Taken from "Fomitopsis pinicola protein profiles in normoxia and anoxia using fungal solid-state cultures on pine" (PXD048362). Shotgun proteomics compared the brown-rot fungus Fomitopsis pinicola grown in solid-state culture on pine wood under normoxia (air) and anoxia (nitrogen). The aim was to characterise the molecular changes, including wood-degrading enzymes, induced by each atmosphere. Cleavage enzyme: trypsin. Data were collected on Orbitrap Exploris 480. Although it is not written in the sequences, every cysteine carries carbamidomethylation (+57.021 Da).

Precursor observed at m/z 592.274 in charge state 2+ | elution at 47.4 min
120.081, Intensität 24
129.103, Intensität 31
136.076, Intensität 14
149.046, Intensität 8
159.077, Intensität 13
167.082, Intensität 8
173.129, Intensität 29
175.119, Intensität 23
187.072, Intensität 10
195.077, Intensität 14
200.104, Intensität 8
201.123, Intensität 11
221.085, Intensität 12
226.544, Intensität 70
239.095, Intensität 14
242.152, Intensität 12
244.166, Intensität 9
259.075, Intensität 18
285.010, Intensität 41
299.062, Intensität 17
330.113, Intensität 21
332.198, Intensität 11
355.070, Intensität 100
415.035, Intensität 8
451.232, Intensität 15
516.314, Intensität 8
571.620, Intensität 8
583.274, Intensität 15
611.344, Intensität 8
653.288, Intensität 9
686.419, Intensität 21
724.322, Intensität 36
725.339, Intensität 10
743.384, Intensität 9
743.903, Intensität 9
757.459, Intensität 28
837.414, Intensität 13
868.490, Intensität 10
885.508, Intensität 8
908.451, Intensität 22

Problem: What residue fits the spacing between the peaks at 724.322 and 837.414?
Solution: gap=113.092; residue=leucine or isoleucine (L/I); residue mass=113.084

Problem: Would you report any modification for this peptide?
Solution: Reportable modification: yes; oxidation on M2.

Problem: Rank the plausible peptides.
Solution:
1. QM[Oxidation]AIASDFER (0.99)

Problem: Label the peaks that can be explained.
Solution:
mz,ion
724.322,y6
120.081,immonium F
175.119,y1
908.451,y8
330.113,b3-NH3
259.075,b2-NH3
451.232,y3
583.274,precursor-H2O^2+
837.414,y7
653.288,y5

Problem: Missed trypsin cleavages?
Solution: No.

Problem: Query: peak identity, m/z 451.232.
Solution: m/z 451.232 is y3: the last 3 residues (FER), charge 1+.

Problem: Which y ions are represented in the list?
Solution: y1, y3, y5, y6, y7 and y8.

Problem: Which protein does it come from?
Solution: Aspartate--tRNA ligase, cytoplasmic (FOMPIDRAFT_1014148, S8EJ70, Fomitopsis schrenkii), residues 300 to 309.